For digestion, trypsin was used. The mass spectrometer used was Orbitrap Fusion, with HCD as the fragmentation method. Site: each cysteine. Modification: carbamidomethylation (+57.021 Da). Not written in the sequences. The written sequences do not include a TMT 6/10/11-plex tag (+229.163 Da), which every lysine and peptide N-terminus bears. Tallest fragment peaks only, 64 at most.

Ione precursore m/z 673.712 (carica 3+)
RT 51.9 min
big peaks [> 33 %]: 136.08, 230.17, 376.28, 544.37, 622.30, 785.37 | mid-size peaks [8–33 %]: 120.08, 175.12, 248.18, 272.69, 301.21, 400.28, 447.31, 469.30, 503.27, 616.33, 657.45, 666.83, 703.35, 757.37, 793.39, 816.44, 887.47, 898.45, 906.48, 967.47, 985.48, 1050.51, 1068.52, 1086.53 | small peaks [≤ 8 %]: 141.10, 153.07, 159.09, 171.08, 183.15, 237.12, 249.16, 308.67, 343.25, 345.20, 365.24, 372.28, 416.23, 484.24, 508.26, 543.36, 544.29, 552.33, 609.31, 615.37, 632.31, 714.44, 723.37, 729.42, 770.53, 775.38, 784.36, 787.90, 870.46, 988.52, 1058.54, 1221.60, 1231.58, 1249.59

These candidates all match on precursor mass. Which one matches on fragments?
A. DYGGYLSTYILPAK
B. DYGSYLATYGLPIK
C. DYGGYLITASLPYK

The answer is DYGGYLSTYILPAK, option A. Matching the b and y ions to the spectrum gives 14 for A, 3 for B and 6 for C.

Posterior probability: 99%
Explained peaks:
Y immonium 136.08
whole tag 230.17
y3++ 272.69
b1+ 345.20
y1+ 376.28
y2+ 447.31
b2+ 508.26
y3+ 544.37
y8-H2O++ 552.33
b4+ 622.30
y4+ 657.45
a5+ 757.37
y5+ 770.53
b5+ 785.37
a6+ 870.46
b6+ 898.45
b7-H2O+ 967.47
b7+ 985.48
a8+ 1058.54
b8-H2O+ 1068.52
b8+ 1086.53
a9+ 1221.60
b9-H2O+ 1231.58
b9+ 1249.59